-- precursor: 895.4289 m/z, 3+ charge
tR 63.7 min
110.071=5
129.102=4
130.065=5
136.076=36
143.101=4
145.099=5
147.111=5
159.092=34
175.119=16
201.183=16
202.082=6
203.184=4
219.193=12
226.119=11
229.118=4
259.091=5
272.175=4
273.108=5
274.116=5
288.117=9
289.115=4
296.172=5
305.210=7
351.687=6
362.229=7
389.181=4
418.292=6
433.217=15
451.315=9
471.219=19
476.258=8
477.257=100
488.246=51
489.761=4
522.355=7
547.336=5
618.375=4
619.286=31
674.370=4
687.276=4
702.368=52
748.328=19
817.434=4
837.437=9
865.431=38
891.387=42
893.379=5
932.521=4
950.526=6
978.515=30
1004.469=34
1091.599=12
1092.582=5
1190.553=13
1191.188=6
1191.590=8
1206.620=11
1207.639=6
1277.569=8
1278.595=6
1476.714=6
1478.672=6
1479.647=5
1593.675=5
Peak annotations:
175.119 → y1 +R
488.246 → y4 +PSE
619.286 → y5 +M
748.328 → y6 +E
891.387 → y7 +E(me)
1004.469 → y8 +I
1190.553 → y9 +W
1277.569 → y10 +S
1478.672 → y12 +SN
1593.675 → y13 +D
362.229 → b1 +(itraq8)-G
477.257 → b2 +D
702.368 → b4 +PQ
865.431 → b5 +Y
978.515 → b6 +L
1091.599 → b7 +L
1206.620 → b8 +D
471.219 → y4-NH3
1476.714 → b11-H2O
674.370 → a4
837.437 → a5
950.526 → a6
202.082 → SN internal
226.119 → PQ internal
229.118 → LD internal
273.108 → E(me)E internal
274.116 → SW internal
289.115 → SNS internal
389.181 → PQY internal
136.076 → imm Y
159.092 → imm W
305.210 → intact tag
Proposed sequence: (itraq8)-GDPQYLLDSNSWIE(me)EMPSER [strong, 90%]
PTMs: an iTRAQ 8-plex tag on the N-terminus and methylation on E14 | Formula: C110[13C]7H178N29[15N]O40S | Theoretical neutral mass: 2683.2743 Da | Backbone bonds with an ion: 15 of 19 | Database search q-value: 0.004 | Precursor neutral mass: 2683.265 Da

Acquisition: Sampled organism(s): Bos taurus. Serum depleted of abundant proteins (ProteoMiner), trypsin digested, iTRAQ 8-plex labelled, pooled, high-pH reversed-phase fractionated; nanoLC C18 on Orbitrap Fusion Lumos, positive DDA. Recorded for this sample: material: serum; extract: abundant protein depletion (ProteoMiner), tryptic peptides. Proteins were subjected to digestion with trypsin. The method of fragmentation was HCD.